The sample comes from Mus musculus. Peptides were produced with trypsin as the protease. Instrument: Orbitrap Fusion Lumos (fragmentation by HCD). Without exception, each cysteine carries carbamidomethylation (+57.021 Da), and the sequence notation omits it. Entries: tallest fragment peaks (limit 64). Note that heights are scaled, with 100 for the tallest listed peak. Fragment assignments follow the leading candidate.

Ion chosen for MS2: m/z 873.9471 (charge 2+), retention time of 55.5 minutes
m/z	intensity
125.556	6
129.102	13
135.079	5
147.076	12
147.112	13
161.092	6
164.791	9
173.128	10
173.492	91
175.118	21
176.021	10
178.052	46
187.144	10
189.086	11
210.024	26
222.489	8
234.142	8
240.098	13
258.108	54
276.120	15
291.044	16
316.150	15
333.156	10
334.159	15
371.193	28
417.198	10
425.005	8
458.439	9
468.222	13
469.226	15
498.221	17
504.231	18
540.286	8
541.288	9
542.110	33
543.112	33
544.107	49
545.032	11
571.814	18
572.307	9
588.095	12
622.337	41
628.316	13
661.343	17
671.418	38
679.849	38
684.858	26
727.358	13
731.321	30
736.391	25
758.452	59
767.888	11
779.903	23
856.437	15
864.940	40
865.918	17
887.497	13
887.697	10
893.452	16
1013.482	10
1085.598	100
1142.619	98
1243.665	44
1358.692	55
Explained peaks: 1085.598 (y10), 1142.619 (y11), 758.452 (y7), 1358.692 (y13), 258.108 (b3-H2O), 1243.665 (y12), 622.337 (y12^2), 864.940 (prec-H2O^2), 671.418 (y6), 679.849 (y13^2), 371.193 (b4-H2O), 736.391 (y14^2), 779.903 (y15^2), 175.118 (y1), 504.231 (b5), 571.814 (y11^2), 276.120 (b3), 316.150 (int. SID), 887.497 (y8), 189.086 (b2), 417.198 (int. TSID), 161.092 (a2)
Rank 1: STSIDTGPTESPASLKR
Probability: 0.99
Elemental formula: C72H123N21O29
Theoretical neutral mass: 1745.8796 Da
Share of listed intensity explained: 52%
Backbone bonds with an ion: 10 of 16
Protein match: Intersectin-1 (Itsn1, Q9Z0R4)
Protein positions: 969-985
Taxon: Mus musculus
Neutral mass: 1745.880 Da